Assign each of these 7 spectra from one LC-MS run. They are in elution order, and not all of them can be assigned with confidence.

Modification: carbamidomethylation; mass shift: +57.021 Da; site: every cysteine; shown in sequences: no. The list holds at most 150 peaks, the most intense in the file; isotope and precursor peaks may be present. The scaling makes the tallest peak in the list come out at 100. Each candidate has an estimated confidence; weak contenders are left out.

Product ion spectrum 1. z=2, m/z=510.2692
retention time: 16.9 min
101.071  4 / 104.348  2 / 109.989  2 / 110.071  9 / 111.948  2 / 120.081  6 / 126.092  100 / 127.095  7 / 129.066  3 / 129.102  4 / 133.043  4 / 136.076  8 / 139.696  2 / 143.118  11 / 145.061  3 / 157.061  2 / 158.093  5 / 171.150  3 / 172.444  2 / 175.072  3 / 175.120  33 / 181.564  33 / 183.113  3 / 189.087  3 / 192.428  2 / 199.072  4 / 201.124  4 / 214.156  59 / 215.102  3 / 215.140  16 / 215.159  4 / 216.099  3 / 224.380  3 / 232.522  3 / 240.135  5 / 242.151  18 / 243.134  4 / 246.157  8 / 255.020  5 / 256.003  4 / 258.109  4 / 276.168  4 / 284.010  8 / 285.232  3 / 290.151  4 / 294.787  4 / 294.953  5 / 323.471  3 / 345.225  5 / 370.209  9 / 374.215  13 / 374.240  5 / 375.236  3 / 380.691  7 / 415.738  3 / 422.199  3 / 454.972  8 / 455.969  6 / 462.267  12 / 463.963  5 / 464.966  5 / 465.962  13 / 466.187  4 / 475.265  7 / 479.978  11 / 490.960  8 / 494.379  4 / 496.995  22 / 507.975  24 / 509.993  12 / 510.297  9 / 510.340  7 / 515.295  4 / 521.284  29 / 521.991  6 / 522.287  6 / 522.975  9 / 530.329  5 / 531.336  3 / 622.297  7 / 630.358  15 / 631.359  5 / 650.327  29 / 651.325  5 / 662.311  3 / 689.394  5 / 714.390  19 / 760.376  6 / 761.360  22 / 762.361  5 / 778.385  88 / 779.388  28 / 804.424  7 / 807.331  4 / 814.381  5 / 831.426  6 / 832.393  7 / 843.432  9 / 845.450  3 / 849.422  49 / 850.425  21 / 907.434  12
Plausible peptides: {"K(ac)AQEFQAR": "very strong, 99%"}
Peak annotations:
101.071 → imm Q
120.081 → imm F
126.092 → imm K(ac)-NH3
127.095 → imm K(ac)-NH3 13C
143.118 → a1
158.093 → y1-NH3
175.120 → y1
214.156 → a2
215.159 → a2 13C
242.151 → b2
246.157 → y2
258.109 → int(QE)
370.209 → b3
374.215 → y3
380.691 → y6-H2O^2
521.284 → y4
522.287 → y4 13C
650.327 → y5
651.325 → y5 13C
760.376 → y6-H2O
761.360 → y6-NH3
762.361 → y6-NH3 13C
778.385 → y6
779.388 → y6 13C
832.393 → y7-NH3
849.422 → y7
850.425 → y7 13C

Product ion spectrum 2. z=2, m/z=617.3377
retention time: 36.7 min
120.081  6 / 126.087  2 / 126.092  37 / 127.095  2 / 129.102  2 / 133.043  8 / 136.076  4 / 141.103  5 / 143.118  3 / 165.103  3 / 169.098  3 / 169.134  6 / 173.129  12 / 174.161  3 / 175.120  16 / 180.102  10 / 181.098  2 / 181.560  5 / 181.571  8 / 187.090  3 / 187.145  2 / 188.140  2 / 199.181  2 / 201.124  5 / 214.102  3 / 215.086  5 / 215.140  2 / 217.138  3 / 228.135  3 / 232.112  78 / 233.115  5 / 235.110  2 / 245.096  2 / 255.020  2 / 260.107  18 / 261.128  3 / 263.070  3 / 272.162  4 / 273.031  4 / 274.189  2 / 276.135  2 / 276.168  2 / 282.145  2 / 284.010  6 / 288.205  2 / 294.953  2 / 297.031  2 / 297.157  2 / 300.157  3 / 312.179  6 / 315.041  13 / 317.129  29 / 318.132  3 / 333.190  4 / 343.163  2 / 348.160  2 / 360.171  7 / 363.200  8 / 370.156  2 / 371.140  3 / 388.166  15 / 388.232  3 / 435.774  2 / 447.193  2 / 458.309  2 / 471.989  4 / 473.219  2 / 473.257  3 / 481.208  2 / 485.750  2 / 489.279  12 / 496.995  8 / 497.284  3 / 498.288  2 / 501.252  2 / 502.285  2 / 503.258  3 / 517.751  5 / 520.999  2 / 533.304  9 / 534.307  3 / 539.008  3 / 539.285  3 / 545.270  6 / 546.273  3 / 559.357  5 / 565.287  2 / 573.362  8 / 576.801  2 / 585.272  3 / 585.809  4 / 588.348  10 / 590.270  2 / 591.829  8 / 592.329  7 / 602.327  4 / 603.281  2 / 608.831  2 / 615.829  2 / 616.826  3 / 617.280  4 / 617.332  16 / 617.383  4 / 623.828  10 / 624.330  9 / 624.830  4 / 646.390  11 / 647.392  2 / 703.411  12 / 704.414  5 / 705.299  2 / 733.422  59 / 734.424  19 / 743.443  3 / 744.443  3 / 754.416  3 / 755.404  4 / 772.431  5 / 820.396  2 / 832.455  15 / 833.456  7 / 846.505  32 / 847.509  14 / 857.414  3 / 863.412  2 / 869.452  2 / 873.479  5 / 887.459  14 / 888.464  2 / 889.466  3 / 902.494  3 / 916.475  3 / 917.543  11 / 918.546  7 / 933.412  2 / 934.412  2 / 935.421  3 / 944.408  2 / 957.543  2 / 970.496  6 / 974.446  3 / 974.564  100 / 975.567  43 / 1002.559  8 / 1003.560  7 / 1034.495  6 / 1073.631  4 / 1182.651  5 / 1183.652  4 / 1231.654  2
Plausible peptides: {"CVGAISSTK(ac)LR": "very strong, 99%"}
Peak annotations:
126.092 → imm K(ac)-NH3
127.095 → imm K(ac)-NH3 13C
133.043 → a1
143.118 → imm K(ac)
173.129 → int(IS-CO)
175.120 → y1
201.124 → int(IS)
228.135 → int(VGA)
232.112 → a2
233.115 → a2 13C
260.107 → b2
272.162 → int(TK(ac))
288.205 → y2
317.129 → b3
318.132 → b3 13C
360.171 → a4
370.156 → b4-H2O
388.166 → b4
458.309 → y3
473.257 → a5
501.252 → b5
559.357 → y4
617.332 → precursor^2
646.390 → y5
647.392 → y5 13C
733.422 → y6
734.424 → y6 13C
846.505 → y7
847.509 → y7 13C
917.543 → y8
918.546 → y8 13C
957.543 → y9-NH3
974.564 → y9
975.567 → y9 13C
1073.631 → y10

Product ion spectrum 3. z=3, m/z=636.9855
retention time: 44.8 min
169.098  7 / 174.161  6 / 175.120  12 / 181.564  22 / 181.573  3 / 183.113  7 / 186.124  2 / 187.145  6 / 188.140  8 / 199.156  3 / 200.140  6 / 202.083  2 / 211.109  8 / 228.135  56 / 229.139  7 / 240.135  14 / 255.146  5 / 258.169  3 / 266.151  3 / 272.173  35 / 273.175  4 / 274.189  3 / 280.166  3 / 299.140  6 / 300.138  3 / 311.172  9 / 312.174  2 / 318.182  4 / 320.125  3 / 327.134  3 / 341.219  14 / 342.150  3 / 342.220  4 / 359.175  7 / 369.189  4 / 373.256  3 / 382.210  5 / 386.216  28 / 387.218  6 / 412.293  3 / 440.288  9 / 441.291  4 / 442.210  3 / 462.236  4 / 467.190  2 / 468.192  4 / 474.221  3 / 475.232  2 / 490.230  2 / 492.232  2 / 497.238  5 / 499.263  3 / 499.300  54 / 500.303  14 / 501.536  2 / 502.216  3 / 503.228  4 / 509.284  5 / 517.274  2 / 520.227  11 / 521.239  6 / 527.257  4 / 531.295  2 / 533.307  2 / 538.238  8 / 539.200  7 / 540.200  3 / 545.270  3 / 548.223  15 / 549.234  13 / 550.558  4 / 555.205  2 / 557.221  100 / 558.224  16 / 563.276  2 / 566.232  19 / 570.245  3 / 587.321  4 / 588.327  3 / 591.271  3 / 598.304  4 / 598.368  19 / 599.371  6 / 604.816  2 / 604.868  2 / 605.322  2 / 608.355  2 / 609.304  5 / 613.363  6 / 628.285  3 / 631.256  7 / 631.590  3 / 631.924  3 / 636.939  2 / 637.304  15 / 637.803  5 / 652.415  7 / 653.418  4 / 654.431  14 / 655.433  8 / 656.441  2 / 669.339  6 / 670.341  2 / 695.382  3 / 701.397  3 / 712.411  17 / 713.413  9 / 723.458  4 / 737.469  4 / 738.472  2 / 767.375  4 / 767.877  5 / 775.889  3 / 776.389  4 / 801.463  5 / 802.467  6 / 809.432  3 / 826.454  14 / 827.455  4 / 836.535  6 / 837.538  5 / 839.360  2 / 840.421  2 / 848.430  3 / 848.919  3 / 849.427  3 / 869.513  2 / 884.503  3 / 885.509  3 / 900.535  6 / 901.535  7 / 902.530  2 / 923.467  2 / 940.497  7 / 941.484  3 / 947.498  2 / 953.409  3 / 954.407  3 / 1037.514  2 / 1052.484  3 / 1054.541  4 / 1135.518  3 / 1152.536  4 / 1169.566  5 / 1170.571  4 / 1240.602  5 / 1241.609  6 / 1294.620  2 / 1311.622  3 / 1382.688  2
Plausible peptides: {"LNMPAAAADNNNNVINPR": "very strong, 99%"}
Peak annotations:
175.120 → y1
200.140 → a2
211.109 → b2-NH3
228.135 → b2
229.139 → b2 13C
240.135 → int(PAA)
255.146 → y2-NH3
272.173 → y2
273.175 → y2 13C
300.138 → int(MPA)
311.172 → int(PAAA)
312.174 → int(PAAA) 13C
342.150 → b3-NH3
359.175 → b3
369.189 → y3-NH3
382.210 → int(PAAAA)
386.216 → y3
387.218 → y3 13C
462.236 → y8-NH3^2
497.238 → int(PAAAAD)
499.300 → y4
500.303 → y4 13C
598.304 → b6
598.368 → y5
599.371 → y5 13C
669.339 → b7
670.341 → b7 13C
695.382 → y6-NH3
712.411 → y6
713.413 → y6 13C
767.375 → y15-NH3^2
767.877 → y15-NH3^2 13C
775.889 → y15^2
776.389 → y15^2 13C
809.432 → y7-NH3
826.454 → y7
827.455 → y7 13C
923.467 → y8-NH3
940.497 → y8
1037.514 → y9-NH3
1054.541 → y9
1152.536 → y10-NH3
1169.566 → y10
1170.571 → y10 13C
1240.602 → y11
1241.609 → y11 13C
1294.620 → y12-NH3
1382.688 → y13

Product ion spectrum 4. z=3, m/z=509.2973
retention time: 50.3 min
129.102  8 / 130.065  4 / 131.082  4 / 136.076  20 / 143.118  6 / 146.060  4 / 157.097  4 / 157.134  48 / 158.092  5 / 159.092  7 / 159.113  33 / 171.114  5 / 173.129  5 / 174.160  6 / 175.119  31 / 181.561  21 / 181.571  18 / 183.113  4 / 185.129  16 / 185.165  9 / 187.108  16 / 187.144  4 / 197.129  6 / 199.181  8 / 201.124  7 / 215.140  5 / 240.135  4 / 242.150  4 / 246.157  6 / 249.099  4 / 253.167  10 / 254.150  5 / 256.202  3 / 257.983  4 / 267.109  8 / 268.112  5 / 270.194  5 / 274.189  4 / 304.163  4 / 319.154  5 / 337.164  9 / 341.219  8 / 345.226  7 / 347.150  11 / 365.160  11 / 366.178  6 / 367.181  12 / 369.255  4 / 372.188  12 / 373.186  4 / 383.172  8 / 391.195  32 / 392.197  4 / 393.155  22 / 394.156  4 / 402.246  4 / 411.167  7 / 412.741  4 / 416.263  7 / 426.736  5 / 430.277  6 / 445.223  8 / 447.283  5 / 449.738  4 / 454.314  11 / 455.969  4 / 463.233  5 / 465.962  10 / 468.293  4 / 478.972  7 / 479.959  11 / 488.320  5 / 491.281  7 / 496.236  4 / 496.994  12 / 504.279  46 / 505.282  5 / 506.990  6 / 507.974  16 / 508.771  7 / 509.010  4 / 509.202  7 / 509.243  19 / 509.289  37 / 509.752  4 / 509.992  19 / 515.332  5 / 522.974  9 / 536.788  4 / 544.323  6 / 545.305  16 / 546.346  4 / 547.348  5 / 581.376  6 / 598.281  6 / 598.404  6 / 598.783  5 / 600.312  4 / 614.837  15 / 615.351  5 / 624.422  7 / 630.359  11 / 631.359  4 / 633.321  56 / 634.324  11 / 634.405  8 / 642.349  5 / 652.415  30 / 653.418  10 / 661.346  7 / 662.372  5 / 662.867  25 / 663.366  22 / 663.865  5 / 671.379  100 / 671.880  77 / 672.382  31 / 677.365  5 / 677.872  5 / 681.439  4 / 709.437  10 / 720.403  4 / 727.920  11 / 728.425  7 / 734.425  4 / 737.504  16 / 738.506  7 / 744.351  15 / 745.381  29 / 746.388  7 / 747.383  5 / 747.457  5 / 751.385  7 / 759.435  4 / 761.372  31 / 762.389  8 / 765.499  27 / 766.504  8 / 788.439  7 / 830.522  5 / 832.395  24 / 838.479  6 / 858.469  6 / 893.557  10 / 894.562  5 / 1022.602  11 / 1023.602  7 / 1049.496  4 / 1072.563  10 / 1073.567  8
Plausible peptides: {"ALLRPTLQELSER": "very strong, 99%"}
Peak annotations:
157.134 → a2
158.092 → y1-NH3
173.129 → int(LS-CO)
175.119 → y1
183.113 → int(LS-H2O)
185.129 → b2
187.144 → int(TL-CO)
197.129 → int(TL-H2O)
201.124 → int(LS)
215.140 → int(TL)
242.150 → int(LQ)
270.194 → int(LR)
304.163 → y2
372.188 → y6-H2O^2
373.186 → y3-H2O
391.195 → y3
392.197 → y3 13C
447.283 → b8^2
454.314 → b4
468.293 → int(LRPT)
504.279 → y4
505.282 → y4 13C
536.788 → y9^2
614.837 → y10^2
624.422 → a6
633.321 → y5
634.324 → y5 13C
634.405 → b6-H2O
652.415 → b6
653.418 → b6 13C
662.372 → y11-H2O^2
662.867 → y11-NH3^2
663.366 → y11-NH3^2 13C
663.865 → y11-NH3^2 13C2
671.379 → y11^2
671.880 → y11^2 13C
672.382 → y11^2 13C2
727.920 → y12^2
728.425 → y12^2 13C
737.504 → a7
738.506 → a7 13C
744.351 → y6-NH3
765.499 → b7
766.504 → b7 13C
893.557 → b8
894.562 → b8 13C
1022.602 → b9
1023.602 → b9 13C
1072.563 → y9
1073.567 → y9 13C
Further peaks fit a co-eluting peptide: GTIDDLLNR (2+), giving y3 402.246, y4 515.332, y5 630.359, y6 745.381, y7 858.469

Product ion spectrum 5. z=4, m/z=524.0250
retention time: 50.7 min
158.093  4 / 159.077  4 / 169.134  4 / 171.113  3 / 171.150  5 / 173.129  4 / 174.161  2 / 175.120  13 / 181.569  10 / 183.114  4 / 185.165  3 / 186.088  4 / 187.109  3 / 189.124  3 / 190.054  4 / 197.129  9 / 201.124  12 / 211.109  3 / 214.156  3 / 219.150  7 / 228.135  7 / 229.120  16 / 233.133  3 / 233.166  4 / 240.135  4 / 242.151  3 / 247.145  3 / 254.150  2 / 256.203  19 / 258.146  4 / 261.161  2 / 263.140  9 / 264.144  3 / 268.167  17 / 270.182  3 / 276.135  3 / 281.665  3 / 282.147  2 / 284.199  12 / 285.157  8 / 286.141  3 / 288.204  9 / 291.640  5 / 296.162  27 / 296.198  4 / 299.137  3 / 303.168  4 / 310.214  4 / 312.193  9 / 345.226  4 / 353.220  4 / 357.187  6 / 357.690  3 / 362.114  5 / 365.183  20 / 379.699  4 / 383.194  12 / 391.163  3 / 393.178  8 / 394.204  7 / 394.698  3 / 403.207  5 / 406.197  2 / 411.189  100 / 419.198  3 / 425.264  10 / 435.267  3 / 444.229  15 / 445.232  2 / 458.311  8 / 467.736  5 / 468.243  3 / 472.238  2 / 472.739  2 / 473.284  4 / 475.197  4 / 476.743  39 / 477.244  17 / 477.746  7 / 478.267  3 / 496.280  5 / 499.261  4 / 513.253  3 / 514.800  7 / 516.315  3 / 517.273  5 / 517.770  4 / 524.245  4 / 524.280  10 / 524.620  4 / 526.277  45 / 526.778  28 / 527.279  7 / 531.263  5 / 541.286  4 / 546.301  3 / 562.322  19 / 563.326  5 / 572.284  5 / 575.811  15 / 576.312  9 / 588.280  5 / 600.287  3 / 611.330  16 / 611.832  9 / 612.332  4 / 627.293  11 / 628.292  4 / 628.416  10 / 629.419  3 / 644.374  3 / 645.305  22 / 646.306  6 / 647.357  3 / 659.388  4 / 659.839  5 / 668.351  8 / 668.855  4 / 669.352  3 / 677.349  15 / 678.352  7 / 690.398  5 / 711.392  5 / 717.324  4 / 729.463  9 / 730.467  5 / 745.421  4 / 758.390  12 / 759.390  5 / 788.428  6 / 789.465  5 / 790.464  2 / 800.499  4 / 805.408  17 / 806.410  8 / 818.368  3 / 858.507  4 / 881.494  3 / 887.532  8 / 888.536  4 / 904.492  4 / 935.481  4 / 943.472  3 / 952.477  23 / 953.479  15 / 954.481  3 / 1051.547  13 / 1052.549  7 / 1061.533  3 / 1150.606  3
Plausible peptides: {"K(ac)ICSNLNAVVFQDHHLR": "moderate, 70%", "(ac)-KICSNLNAVVFQDHHLR": "very weak, 25%"}
The doubt is over which residue is modified.
Peak annotations for the leading candidate:
158.093 → y1-NH3
171.113 → int(AV)
175.120 → y1
186.088 → int(NA)
219.150 → int(VF-CO)
228.135 → int(NL)
247.145 → int(VF)
256.203 → a2
270.182 → int(AVV)
276.135 → int(FQ)
281.665 → y4^2
284.199 → b2
285.157 → int(NAV)
288.204 → y2
362.114 → int(CSN)
379.699 → b6^2
391.163 → int(FQD)
394.204 → y6-H2O^2
394.698 → y6-NH3^2
403.207 → y6^2
425.264 → y3
444.229 → b3
445.232 → b3 13C
467.736 → y7-H2O^2
468.243 → y7-H2O^2 13C
472.238 → b8^2
472.739 → b8^2 13C
475.197 → int(ICSN)
476.743 → y7^2
477.244 → y7^2 13C
477.746 → y7^2 13C2
513.253 → b4-H2O
517.273 → y8-H2O^2
517.770 → y8-H2O^2 13C
526.277 → y8^2
526.778 → y8^2 13C
527.279 → y8^2 13C2
531.263 → b4
562.322 → y4
563.326 → y4 13C
575.811 → y9^2
576.312 → y9^2 13C
611.330 → y10^2
611.832 → y10^2 13C
612.332 → y10^2 13C2
627.293 → b5-H2O
628.292 → b5-H2O 13C
645.305 → b5
646.306 → b5 13C
659.839 → y11-NH3^2
668.351 → y11^2
668.855 → y11^2 13C
669.352 → y11^2 13C2
677.349 → y5
678.352 → y5 13C
758.390 → b6
759.390 → b6 13C
805.408 → y6
806.410 → y6 13C
943.472 → b8
952.477 → y7
953.479 → y7 13C
954.481 → y7 13C2
1051.547 → y8
1052.549 → y8 13C
1150.606 → y9

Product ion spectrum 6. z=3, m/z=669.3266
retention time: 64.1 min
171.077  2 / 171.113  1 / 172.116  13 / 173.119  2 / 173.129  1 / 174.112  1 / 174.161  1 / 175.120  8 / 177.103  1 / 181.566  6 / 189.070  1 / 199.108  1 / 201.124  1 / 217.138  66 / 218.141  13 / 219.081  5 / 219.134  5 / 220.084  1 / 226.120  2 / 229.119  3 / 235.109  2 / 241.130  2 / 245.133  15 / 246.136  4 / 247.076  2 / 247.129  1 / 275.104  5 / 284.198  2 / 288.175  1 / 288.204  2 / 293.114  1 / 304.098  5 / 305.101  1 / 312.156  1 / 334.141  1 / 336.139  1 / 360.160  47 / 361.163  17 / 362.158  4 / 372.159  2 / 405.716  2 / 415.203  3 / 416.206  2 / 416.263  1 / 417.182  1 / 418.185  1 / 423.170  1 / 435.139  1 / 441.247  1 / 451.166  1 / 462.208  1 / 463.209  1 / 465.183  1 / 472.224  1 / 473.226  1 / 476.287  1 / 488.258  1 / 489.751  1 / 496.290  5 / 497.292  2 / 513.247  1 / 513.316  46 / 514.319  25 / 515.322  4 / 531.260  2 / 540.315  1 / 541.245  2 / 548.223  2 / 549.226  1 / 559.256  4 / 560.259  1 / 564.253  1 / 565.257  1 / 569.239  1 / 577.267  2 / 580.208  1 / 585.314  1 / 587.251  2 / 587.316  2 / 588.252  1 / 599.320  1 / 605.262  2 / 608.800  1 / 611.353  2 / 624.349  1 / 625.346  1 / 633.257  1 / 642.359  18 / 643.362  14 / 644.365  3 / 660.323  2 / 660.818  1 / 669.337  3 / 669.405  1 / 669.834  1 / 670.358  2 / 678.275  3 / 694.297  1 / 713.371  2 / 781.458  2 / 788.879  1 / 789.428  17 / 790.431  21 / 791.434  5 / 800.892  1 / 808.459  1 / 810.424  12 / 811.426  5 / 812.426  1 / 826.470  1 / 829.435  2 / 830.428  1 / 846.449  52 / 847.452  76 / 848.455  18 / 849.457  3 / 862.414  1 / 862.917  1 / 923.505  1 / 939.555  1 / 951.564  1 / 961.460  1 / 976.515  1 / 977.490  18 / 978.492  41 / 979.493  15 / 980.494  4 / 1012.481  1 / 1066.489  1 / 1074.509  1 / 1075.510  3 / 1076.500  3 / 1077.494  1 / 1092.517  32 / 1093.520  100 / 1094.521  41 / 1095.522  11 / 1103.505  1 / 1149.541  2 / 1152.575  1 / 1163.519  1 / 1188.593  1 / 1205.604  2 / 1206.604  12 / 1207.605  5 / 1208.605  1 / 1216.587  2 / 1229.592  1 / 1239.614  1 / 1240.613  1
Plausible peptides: {"(ac)-SYLPTYSNDLPAGPQGQR": "strong, 90%"}
Peak annotations:
175.120 → y1
275.104 → b2-H2O
293.114 → b2
405.716 → y8^2
488.258 → y4
585.314 → y5
713.371 → y7
800.892 → y15^2
810.424 → y8
811.426 → y8 13C
812.426 → y8 13C2
923.505 → y9
1152.575 → y11
1239.614 → y12
1240.613 → y12 13C

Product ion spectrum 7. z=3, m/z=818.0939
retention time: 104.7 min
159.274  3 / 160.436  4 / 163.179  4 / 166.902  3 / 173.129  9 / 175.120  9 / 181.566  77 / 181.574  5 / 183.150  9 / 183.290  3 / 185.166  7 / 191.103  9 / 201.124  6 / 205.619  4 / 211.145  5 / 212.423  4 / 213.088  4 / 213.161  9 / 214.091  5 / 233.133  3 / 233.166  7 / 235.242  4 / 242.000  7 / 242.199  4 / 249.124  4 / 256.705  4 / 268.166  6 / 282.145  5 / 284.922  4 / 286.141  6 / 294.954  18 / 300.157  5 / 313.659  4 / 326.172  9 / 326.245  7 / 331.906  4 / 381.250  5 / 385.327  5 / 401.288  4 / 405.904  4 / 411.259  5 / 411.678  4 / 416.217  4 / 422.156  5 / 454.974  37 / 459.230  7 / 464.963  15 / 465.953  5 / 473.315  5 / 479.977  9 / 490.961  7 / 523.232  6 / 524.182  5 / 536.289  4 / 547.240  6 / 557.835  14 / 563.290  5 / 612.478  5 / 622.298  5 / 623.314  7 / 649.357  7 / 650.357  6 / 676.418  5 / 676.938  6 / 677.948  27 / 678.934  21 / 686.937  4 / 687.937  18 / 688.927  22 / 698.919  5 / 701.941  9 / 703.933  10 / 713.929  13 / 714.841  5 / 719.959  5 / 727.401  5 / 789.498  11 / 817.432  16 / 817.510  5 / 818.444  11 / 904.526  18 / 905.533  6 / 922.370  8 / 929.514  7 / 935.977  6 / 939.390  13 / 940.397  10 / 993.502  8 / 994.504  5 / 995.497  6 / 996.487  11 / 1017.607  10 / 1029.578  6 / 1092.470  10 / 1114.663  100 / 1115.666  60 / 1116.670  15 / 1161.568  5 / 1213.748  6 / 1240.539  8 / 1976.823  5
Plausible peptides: {"YACEPTAEK(ac)FVPIDIFQIIR": "very strong, 99%"}
Peak annotations:
175.120 → y1
326.172 → int(PID)
401.288 → y3
524.182 → b4
557.835 → y9^2
676.418 → y5
789.498 → y6
904.526 → y7
905.533 → y7 13C
922.370 → b8
1017.607 → y8
1029.578 → y17^2
1092.470 → b9
1114.663 → y9
1115.666 → y9 13C
1116.670 → y9 13C2
1213.748 → y10

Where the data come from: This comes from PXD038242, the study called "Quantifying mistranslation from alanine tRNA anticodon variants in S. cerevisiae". Sample origin: Saccharomyces cerevisiae. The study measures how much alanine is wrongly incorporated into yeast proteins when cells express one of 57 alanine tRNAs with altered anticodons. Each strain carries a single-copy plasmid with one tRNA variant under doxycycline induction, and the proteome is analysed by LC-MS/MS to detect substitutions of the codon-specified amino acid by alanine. Sample conditions: material: cells; medium: medium lacking leucine and uracil. The protein sample was treated with trypsin for digestion. The measurements used Orbitrap Eclipse as the mass spectrometer and HCD for fragmentation.